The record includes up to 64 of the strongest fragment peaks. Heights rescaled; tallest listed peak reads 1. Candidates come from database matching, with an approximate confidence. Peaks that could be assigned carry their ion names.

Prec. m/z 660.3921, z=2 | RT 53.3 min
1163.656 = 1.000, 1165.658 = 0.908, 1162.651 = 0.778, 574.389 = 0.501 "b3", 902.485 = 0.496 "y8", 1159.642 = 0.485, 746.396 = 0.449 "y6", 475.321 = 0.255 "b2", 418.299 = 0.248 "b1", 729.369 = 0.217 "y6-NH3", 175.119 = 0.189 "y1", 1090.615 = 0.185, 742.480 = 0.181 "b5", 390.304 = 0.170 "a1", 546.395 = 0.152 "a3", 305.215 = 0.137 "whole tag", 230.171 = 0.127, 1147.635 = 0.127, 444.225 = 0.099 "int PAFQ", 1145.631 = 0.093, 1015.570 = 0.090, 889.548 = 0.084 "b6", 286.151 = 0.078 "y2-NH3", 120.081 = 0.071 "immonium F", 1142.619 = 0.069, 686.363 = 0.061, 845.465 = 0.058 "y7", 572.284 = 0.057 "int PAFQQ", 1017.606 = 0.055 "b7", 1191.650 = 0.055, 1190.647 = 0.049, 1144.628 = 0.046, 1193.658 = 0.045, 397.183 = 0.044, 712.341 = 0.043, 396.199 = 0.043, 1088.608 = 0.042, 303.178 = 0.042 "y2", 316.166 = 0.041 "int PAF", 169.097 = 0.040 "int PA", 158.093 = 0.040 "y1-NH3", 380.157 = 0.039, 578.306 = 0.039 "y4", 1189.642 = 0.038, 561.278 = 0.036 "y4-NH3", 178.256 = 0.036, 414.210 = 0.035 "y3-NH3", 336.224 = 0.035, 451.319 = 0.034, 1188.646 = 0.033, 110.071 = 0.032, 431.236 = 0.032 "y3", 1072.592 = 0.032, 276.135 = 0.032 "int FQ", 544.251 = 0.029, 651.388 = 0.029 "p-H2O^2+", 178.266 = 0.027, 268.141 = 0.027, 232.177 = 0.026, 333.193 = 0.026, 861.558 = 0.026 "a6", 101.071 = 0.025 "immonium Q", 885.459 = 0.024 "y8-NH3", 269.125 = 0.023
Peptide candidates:
  (+304.21)-IGVPAFQQR (confidence 99%)
Monoisotopic mass: 1318.7682 Da
Precursor mass error: +1.1 ppm
Intensity explained: 45%
Bonds covered: 7 of 8
Source protein: Ubiquitin-like protein ISG15 (Isg15, Q64339)
Location: 36-44
Species: Mus musculus
Observed mass: 1318.770 Da

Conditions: Sample origin: Mus musculus. Experimental condition: material: heart. Enzymatic digestion was performed using trypsin. Tandem mass spectra were obtained on Orbitrap Fusion Lumos by means of HCD fragmentation.